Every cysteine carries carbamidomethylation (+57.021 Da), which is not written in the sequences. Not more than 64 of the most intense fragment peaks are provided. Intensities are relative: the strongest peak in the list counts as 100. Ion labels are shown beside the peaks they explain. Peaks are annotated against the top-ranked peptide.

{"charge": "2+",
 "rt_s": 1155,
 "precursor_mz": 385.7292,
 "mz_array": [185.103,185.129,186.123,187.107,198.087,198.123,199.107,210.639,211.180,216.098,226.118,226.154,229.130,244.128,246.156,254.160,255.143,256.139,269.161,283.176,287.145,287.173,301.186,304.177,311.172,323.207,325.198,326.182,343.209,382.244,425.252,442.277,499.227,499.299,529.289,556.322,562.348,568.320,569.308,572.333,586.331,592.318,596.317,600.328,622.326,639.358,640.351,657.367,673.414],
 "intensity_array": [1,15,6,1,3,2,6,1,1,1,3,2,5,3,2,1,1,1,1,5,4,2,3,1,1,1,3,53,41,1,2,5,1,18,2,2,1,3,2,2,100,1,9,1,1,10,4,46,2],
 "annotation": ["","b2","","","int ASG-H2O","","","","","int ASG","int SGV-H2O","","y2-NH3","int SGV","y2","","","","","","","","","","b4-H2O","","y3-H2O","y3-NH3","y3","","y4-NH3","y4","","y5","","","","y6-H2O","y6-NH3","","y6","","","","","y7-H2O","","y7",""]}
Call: LASGVPAR (99%)
Chemical formula: C33H59N11O10; Bond coverage: 6 of 7; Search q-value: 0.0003; Precursor neutral mass: 769.444 Da; Stretches of unproven order: A7-R8

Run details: Peptides were generated by digestion with trypsin. Data were collected with HCD fragmentation on Q Exactive.